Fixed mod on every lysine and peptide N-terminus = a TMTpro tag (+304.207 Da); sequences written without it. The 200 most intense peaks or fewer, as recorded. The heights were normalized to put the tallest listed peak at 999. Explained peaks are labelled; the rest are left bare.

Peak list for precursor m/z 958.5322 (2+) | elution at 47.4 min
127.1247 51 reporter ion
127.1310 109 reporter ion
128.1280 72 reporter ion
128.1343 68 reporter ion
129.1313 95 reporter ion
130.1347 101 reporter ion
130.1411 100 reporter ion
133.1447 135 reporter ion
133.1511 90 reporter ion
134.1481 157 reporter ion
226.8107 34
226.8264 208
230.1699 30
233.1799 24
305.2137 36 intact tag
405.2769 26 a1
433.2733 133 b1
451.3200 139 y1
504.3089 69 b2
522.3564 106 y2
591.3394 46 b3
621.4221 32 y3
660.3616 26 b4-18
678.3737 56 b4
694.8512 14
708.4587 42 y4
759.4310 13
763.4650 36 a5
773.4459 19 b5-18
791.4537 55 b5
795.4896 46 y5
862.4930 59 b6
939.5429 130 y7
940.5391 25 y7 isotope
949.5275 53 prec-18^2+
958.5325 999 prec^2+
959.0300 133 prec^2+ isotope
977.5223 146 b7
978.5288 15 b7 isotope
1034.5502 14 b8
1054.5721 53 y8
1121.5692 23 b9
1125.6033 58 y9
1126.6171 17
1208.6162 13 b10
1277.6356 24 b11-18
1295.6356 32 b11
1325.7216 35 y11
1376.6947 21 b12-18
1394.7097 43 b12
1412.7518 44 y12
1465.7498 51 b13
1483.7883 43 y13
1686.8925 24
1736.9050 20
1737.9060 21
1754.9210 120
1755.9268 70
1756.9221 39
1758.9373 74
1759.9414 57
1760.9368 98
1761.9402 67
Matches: {"QASSLADGSSSVAK": "99%"}
Chemical formula: C68[13C]14H140N18[15N]4O29; Monoisotopic mass: 1915.0508 Da; Mass error: -0.5 ppm; Explained intensity: 81%; Cleavages seen: 13 of 13; Protein's organism: Bdellovibrio bacteriovorus

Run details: Taxonomy: Bdellovibrio bacteriovorus HD100. Recorded for this sample: strain: HD100 and K-12 MG1655; material: cell pellet; genotype: wild type; medium: Ca/HEPES buffer. The peptides result from digestion with trypsin. The measurements were made on Orbitrap Fusion Lumos.